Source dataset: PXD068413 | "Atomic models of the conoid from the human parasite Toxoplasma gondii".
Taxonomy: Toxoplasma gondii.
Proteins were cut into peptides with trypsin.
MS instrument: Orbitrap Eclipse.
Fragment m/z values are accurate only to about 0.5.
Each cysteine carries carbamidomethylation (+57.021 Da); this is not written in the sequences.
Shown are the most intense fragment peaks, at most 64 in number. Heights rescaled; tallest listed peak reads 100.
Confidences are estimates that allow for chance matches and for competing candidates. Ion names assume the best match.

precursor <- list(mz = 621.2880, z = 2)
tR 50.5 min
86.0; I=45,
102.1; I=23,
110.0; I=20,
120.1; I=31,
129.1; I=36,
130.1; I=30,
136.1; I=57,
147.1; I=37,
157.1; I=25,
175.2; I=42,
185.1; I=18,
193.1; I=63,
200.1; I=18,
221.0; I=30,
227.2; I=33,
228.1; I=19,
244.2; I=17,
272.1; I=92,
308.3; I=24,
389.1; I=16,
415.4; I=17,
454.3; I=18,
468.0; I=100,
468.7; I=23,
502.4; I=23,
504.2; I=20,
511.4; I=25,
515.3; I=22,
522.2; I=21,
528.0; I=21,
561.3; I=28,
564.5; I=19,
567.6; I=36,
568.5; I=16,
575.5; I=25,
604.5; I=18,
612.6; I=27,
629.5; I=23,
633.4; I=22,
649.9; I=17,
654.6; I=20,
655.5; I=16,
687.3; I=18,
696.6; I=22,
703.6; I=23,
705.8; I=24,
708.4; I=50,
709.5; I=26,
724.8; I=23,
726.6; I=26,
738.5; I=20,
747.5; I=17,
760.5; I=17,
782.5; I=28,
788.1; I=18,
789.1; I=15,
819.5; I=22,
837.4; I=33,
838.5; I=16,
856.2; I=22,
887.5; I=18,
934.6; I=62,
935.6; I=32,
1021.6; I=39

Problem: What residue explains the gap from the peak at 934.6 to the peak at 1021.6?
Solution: The spacing comes out at 87.0. That corresponds to serine (S), residue mass 87.0.

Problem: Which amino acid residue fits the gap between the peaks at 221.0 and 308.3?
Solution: The gap comes to 87.3. The residue that fits is serine (S), residue mass 87.0.

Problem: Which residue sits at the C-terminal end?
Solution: Lysine, i.e. K.

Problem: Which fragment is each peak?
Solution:
mz,ion
147.1,y(1)
389.1,y(3)
504.2,y(4)
561.3,y(5)
708.4,y(6)
837.4,y(7)
934.6,y(8)
468.0,y(8)++
1021.6,y(9)
511.4,y(9)++
221.0,b(2)
308.3,b(3)
738.5,b(7)
129.1,y(1)-H2O
193.1,a(2)
612.6,precursor-H2O++
86.0,immonium L/I
120.1,immonium F
136.1,immonium Y
709.5,y(6) isotope
838.5,y(7) isotope
935.6,y(8) isotope

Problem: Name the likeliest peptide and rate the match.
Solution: GYSPEFGDLEK, probability 99%

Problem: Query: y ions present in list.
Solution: y1, y3, y4, y5, y6, y7, y8 and y9.

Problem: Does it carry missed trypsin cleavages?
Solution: Missed sites: 0.

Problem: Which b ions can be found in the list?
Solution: b2, b3 and b7.